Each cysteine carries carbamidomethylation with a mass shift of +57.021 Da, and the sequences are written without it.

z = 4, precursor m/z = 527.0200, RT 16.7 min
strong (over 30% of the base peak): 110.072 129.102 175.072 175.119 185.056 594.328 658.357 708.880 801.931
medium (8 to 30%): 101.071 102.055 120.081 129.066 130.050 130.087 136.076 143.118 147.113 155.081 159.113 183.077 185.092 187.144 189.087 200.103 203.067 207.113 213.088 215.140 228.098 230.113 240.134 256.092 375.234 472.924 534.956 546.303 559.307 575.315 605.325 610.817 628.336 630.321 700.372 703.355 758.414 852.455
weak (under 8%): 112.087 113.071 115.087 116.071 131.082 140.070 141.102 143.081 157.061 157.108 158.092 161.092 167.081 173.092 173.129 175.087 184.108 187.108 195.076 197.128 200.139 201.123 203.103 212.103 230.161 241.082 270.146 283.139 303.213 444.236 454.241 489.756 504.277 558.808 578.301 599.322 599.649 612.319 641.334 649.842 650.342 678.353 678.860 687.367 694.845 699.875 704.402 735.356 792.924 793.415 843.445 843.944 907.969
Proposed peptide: DSAQTSVTQAQREKAELSR (near certain, 99%)
Modifications: none | Precursor mass error: +0.0 ppm | Intensity explained: 52% | Backbone bonds with an ion: 12 of 18 | Protein match: Nuclear mitotic apparatus protein 1 (NUMA1, Q14980) | Organism: Homo sapiens | Neutral mass: 2104.051 Da | Residues the ladder does not order: D1-S2, A3-Q4, Q11-K14, L17-S18
Peak assignments: 101.071 -> Q immonium; 102.055 -> E immonium; 112.087 -> R-NH3 immonium; 157.108 -> y1-H2O; 158.092 -> y1-NH3; 159.113 -> int(SV-CO); 161.092 -> int(TS-CO); 173.129 -> int(VT-CO); 175.072 -> a2; 175.119 -> y1; 185.056 -> b2-H2O; 187.108 -> int(SV); 189.087 -> int(TS); 200.103 -> int(AQ); 200.139 -> int(KA); 201.123 -> int(VT); 203.067 -> b2; 212.103 -> int(QT-H2O); 230.113 -> int(QT); 256.092 -> b3-H2O; 375.234 -> y3; 472.924 -> y12³⁺; 504.277 -> y4; 534.956 -> y14³⁺; 558.808 -> y9²⁺; 575.315 -> y5; 594.328 -> y10²⁺; 649.842 -> y11-NH3²⁺; 650.342 -> y11-NH3²⁺ M+1; 658.357 -> y11²⁺; 699.875 -> y12-H2O²⁺; 700.372 -> y12-NH3²⁺; 708.880 -> y12²⁺; 758.414 -> y13²⁺; 792.924 -> y14-H2O²⁺; 793.415 -> y14-NH3²⁺; 801.931 -> y14²⁺; 843.445 -> y15-H2O²⁺; 843.944 -> y15-NH3²⁺; 852.455 -> y15²⁺; 907.969 -> y16-NH3²⁺

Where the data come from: The sample material stems from Homo sapiens. Sample conditions: material: primary fibroblasts; treatment: untreated control; extract: nuclear protein fraction; method: LC-MS/MS Q Exactive, data-dependent, label-free. Enzyme used for proteolysis: trypsin. Fragmentation method: HCD.